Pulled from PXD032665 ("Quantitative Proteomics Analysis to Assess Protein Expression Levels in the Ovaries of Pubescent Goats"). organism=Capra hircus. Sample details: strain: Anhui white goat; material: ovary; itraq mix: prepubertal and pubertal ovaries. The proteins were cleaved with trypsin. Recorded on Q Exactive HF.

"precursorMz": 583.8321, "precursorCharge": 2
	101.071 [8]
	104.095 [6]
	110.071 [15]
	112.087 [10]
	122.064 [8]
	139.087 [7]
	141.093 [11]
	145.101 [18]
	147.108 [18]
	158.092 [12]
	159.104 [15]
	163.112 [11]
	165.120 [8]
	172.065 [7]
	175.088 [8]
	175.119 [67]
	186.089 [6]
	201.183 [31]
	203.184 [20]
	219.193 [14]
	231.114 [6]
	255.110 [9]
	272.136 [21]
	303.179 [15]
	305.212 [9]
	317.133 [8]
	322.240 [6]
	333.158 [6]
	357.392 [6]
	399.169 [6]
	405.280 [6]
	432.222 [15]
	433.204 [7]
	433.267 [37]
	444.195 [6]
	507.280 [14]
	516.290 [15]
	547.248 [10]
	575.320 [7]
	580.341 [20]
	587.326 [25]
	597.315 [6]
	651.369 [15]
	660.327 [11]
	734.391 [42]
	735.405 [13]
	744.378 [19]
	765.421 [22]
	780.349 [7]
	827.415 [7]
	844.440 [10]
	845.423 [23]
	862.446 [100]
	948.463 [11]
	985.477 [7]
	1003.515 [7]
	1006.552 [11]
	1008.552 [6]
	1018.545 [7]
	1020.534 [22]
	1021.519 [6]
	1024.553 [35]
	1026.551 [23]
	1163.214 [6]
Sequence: [iTRAQ8plex]-QFANLNR
Conf.: probable, 95%
PTMs: an iTRAQ 8-plex tag on the N-terminus; Elemental formula: C44[13C]7H83N16[15N]O14; Calculated monoisotopic mass: 1165.6511 Da; Share of listed intensity explained: 32%; Backbone bonds with an ion: 5 of 6; Measured neutral mass: 1165.650 Da; Residues the ladder does not order: L5-N6
Fragment assignments: 175.119: y1, 734.391: y6, 433.267: b1, 587.326: y5, 765.421: b4, 272.136: y2-NH3, 580.341: b2, 516.290: y4, 158.092: y1-NH3, 112.087: imm(R-NH3), 305.212: cleaved tag, 101.071: imm(Q), 575.320: p-NH3++, 405.280: a1, 333.158: internal FAN